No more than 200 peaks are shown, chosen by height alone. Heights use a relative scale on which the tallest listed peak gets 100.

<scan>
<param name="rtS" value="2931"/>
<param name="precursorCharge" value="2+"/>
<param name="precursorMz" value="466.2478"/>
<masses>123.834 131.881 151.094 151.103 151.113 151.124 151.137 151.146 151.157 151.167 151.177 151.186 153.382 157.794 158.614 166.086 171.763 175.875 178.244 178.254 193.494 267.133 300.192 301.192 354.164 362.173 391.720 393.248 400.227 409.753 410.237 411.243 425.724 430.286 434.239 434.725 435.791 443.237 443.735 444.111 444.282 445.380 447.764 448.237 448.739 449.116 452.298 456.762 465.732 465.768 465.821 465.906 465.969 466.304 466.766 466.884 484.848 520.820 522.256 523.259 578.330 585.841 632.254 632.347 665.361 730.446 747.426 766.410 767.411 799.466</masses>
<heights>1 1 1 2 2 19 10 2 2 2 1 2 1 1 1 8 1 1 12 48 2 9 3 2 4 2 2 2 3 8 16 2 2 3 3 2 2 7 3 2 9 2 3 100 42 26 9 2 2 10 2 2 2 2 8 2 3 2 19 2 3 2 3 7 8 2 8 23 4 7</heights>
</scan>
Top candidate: LPAQPASTF
Match confidence: almost certain
Modified residues: none
Calculated mass: 930.4811 Da
Error: -0.0 ppm
Cleavages seen: 4 of 8
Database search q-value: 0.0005
Residues the ladder does not order: L1-Q4, P5-A6
Peaks accounted for: 766.410 b8 | 522.256 y5 | 410.237 b4 | 267.133 y2 | 166.086 y1 | 665.361 b7 | 354.164 y3 | 767.411 b8 iso1 | 578.330 b6 | 523.259 y5 iso1 | 411.243 b4 iso1

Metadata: The analysed material came from Homo sapiens. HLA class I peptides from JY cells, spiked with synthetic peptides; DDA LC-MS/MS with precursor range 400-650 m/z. Sample conditions: strain: JY cell line. The peptides were measured without protease digestion. For these spectra the fragmentation method was CID.